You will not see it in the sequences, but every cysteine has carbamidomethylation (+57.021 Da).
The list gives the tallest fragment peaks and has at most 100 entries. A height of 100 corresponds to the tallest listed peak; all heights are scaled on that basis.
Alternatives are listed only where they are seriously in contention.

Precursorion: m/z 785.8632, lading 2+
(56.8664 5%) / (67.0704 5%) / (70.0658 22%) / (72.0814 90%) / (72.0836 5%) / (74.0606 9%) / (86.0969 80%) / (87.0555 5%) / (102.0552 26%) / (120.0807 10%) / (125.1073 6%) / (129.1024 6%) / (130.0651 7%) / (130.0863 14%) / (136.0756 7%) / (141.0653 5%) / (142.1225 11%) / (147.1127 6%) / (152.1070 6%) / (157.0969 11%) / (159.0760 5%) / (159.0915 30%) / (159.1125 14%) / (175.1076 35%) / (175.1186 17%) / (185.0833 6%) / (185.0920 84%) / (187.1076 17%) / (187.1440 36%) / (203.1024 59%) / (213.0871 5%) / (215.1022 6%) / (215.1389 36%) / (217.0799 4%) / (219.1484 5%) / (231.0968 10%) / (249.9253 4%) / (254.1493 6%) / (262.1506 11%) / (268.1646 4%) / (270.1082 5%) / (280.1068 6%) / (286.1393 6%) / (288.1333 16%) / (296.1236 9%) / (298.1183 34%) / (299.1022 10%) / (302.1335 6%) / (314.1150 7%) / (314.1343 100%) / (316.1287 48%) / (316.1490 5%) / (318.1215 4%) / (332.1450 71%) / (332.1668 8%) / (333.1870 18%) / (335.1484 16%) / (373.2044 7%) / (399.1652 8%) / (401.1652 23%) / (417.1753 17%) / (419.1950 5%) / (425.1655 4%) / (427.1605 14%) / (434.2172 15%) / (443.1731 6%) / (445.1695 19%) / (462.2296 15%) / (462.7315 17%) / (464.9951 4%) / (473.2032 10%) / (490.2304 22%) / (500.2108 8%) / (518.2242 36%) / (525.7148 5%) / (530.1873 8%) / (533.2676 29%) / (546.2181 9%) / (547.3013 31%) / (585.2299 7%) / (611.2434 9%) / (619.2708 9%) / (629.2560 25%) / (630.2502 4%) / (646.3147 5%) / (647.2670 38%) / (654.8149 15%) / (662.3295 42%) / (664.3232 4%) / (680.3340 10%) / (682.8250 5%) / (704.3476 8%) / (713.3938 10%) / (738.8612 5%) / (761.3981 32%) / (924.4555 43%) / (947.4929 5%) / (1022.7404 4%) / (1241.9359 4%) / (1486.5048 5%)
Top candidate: TTEWEPFFAEASR
Probability: 99%
Molecular formula: C72H99N17O23 | Precursor mass error: +1.2 ppm | Share of listed intensity explained: 57% | Bonds covered: 10 of 12 | Organism: Cryptococcus neoformans | Order not shown by the fragments: P6-F7
Explained peaks:
314.1343  b(3)-H2O
185.0920  b(2)-H2O
332.1450  b(3)
203.1024  b(2)
316.1287  internal EW
924.4555  y(8)
662.3295  y(6)-H2O
647.2670  b(5)
518.2242  b(4)
175.1076  a(2)
298.1183  internal EW-H2O
159.0915  imm. W
533.2676  y(5)
102.0552  imm. E
629.2560  b(5)-H2O
70.0658  imm. P
490.2304  a(4)
445.1695  internal EWE
333.1870  y(3)
462.7315  y(8)^2
175.1186  y(1)
417.1753  internal TEW
288.1333  internal EW-CO
462.2296  y(4)
427.1605  internal EWE-H2O
262.1506  y(2)
680.3340  y(6)
120.0807  imm. F
231.0968  internal TE
619.2708  a(5)
546.2181  internal TEWE
74.0606  a(1)
500.2108  b(4)-H2O
399.1652  internal TEW-H2O
213.0871  internal TE-H2O
159.0760  internal AS
141.0653  internal AS-H2O
Likely also present: LTGM[Oxidation]SFRVPTSDVSVVDLVCR, charge 3, m/z 785.40; its peaks: b(2) 215.1389, y(2) 335.1484, b(4) 419.1950, y(3) 434.2172, y(4) 547.3013, y(6) 761.3981, y(8) 947.4929

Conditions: This one is from Cryptococcus neoformans VNI. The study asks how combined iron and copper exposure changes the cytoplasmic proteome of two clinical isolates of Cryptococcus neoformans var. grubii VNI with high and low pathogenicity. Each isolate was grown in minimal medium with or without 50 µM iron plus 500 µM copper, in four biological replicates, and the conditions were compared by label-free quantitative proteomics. The sample: strain: clinical isolate 2807 (VNI); material: cytoplasmic protein extract of yeast cells; medium: minimal medium. The protein sample was treated with trypsin for digestion. Recorded on Q Exactive HF.